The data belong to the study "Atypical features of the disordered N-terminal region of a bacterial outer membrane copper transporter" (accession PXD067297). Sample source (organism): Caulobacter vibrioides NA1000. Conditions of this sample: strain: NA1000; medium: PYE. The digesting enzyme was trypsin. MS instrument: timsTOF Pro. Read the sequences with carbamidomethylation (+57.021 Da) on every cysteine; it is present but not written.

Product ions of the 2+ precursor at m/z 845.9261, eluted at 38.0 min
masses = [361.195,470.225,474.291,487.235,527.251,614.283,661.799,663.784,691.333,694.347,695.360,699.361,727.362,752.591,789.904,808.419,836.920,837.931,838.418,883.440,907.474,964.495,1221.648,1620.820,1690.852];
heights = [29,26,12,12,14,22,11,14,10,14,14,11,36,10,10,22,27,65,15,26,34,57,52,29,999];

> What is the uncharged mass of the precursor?
Multiplying (m/z − 1.00728) by 2 gives a neutral mass of 1689.838 Da.

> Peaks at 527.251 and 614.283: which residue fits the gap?
The interval measures 87.032 and matches serine (S), residue mass 87.032.

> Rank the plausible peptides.
APATEGSIGVNGYLWR (confidence 99%)

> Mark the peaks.
y2 = 361.195; b5 = 470.225; y3 = 474.291; b6 = 527.251; b7 = 614.283; b8 = 727.362; y6 = 808.419; p-H2O^2+ = 836.920; b10 = 883.440; y7 = 907.474; y8 = 964.495; y11 = 1221.648; p = 1690.852

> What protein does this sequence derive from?
DUF3576 domain-containing protein (CCNA_03864, A0A0H3CEJ8), residues 62 to 77.

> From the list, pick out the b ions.
b5, b6, b7, b8 and b10.

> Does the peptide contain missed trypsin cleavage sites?
Missed cleavages: none.